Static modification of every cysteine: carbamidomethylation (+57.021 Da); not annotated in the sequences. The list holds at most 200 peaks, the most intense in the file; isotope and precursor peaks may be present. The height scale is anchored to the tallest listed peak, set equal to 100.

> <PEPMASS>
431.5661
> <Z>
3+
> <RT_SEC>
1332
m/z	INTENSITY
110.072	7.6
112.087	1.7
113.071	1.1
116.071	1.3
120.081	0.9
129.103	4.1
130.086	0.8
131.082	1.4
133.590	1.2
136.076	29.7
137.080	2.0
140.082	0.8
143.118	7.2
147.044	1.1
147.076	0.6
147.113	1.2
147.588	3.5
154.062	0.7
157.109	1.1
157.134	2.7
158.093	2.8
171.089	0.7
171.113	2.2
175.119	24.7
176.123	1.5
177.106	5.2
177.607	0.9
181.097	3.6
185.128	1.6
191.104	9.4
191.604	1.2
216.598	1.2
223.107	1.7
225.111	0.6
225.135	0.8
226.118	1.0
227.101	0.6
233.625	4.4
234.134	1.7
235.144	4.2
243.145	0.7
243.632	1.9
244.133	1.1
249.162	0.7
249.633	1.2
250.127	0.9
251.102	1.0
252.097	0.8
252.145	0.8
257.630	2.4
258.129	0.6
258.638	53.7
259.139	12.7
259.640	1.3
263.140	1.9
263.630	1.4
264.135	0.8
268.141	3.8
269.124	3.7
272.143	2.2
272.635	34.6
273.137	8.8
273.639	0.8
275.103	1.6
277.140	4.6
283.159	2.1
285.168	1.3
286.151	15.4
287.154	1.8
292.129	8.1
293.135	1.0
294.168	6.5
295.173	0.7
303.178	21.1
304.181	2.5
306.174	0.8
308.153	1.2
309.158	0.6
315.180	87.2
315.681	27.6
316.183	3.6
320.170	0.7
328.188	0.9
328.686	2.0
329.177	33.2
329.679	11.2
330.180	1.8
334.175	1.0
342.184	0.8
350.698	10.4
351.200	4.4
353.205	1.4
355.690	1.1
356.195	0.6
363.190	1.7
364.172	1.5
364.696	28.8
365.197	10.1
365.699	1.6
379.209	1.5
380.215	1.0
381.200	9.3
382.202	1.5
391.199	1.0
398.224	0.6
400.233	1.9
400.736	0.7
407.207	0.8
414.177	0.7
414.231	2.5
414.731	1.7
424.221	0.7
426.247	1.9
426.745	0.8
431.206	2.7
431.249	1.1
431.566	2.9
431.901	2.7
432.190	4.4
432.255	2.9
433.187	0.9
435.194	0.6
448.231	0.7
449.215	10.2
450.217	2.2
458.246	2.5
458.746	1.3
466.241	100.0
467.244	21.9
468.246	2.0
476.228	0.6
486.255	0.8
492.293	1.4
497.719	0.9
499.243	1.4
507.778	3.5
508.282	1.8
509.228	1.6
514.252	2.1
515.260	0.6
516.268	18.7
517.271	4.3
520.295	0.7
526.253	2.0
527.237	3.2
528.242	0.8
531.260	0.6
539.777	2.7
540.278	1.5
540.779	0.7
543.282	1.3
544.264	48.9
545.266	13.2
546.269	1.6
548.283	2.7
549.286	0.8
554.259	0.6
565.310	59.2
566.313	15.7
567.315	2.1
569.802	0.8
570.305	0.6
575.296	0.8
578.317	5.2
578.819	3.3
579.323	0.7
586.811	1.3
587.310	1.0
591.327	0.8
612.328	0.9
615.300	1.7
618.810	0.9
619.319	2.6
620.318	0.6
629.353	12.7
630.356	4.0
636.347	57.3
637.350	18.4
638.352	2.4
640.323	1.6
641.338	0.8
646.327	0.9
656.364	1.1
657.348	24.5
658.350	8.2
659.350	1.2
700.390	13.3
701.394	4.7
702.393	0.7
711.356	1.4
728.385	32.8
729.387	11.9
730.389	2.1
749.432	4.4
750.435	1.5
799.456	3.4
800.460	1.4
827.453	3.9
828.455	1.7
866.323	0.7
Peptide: HRSYLAVYQR
Assignment confidence: almost certain
Modified residues: none
Theoretical neutral mass: 1291.6786 Da
Matched intensity: 73%
Cleavages seen: 9 of 9
Neutral mass: 1291.676 Da
Interpreted peaks: imm. H (110.072), imm. R-NH3 (112.087), imm. Y (136.076), imm. Y M+1 (137.080), int AV-CO (143.118), b2^2+ (147.588), y1-H2O (157.109), int LA-CO (157.134), y1-NH3 (158.093), int AV (171.113), y1 (175.119), y1 M+1 (176.123), int LA (185.128), b3^2+ (191.104), b3^2+ M+1 (191.604), int SY-CO (223.107), y3-NH3^2+ (225.111), y3^2+ (233.625), int VY-CO (235.144), int SY (251.102), int VY (263.140), b4-H2O^2+ (263.630), int YQ-CO (264.135), b4^2+ (272.635), b4^2+ M+1 (273.137), b4^2+ M+2 (273.639), b2-NH3 (277.140), y4^2+ (283.159), y2-H2O (285.168), y2-NH3 (286.151), y2-NH3 M+1 (287.154), int YQ (292.129), int YQ M+1 (293.135), b2 (294.168), b2 M+1 (295.173), y2 (303.178), y2 M+1 (304.181), b5-H2O^2+ (320.170), b5^2+ (329.177), b5^2+ M+1 (329.679), b5^2+ M+2 (330.180), int AVY (334.175), a3 (353.205), b6-H2O^2+ (355.690), b6-H2O^2+ M+1 (356.195), b3-H2O (363.190), b3-NH3 (364.172), b6^2+ (364.696), b6^2+ M+1 (365.197), b6^2+ M+2 (365.699), b3 (381.200), b3 M+1 (382.202), int VYQ (391.199), int RSY (407.207), b7^2+ (414.231), b7^2+ M+1 (414.731), p^3+ (431.566), p^3+ M+1 (431.901), y3-H2O (448.231), y3-NH3 (449.215), y3-NH3 M+1 (450.217), y3 (466.241), y3 M+1 (467.244), y3 M+2 (468.246), a4 (516.268), a4 M+1 (517.271), b4-H2O (526.253), b4-NH3 (527.237), b4-NH3 M+1 (528.242), b4 (544.264), b4 M+1 (545.266), b4 M+2 (546.269), y4-NH3 (548.283), y4-NH3 M+1 (549.286), y4 (565.310), y4 M+1 (566.313), y4 M+2 (567.315), y9-NH3^2+ (569.802), y9-NH3^2+ M+1 (570.305), y9^2+ (578.317), y9^2+ M+1 (578.819), y9^2+ M+2 (579.323), y5-NH3 (619.319), y5-NH3 M+1 (620.318), a5 (629.353), a5 M+1 (630.356), y5 (636.347), y5 M+1 (637.350), y5 M+2 (638.352), b5-NH3 (640.323), b5 (657.348), b5 M+1 (658.350), b5 M+2 (659.350), a6 (700.390), a6 M+1 (701.394), a6 M+2 (702.393), b6-NH3 (711.356), b6 (728.385), b6 M+1 (729.387), b6 M+2 (730.389), y6 (749.432), y6 M+1 (750.435), a7 (799.456), a7 M+1 (800.460), b7 (827.453), b7 M+1 (828.455)

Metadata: Recorded for this sample: run type: standard. MS2 fragmentation method: HCD. Material: synthetic peptides.